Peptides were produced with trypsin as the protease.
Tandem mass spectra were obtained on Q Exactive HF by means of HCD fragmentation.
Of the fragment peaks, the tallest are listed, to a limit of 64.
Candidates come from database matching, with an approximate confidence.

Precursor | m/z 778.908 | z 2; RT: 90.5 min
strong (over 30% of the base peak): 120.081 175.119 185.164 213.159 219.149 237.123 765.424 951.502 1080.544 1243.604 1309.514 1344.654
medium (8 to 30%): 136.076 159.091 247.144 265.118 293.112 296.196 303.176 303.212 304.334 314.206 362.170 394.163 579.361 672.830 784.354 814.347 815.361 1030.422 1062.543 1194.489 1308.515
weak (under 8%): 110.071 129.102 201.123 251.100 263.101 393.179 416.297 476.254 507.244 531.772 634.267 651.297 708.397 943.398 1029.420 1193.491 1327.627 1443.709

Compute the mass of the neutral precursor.
Multiplying (m/z − 1.00728) by 2 gives a neutral mass of 1555.801 Da.

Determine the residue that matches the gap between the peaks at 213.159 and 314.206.
The match is threonine (T): gap 101.047, residue mass 101.048.

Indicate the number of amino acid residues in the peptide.
The peptide is 12 residues long.

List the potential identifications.
1) IVTYEWGEYLKR (confident, 99%)

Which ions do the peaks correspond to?
  136.076 imm. Y
  159.091 imm. W
  175.119 y1
  185.164 a2
  201.123 int. VT
  213.159 b2
  237.123 int. TY-CO
  265.118 int. TY
  293.112 int. YE
  296.196 b3-H2O
  303.212 y2
  314.206 b3
  394.163 int. TYE
  416.297 y3
  476.254 y7^2
  531.772 y8-H2O^2
  579.361 y4
  672.830 y10^2
  708.397 y5
  765.424 y6
  951.502 y7
  1062.543 y8-H2O
  1080.544 y8
  1243.604 y9
  1327.627 y10-NH3
  1344.654 y10
  1443.709 y11

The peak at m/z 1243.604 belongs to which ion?
It is y9 at m/z 1243.604: the last 9 residues (YEWGEYLKR), charge 1+.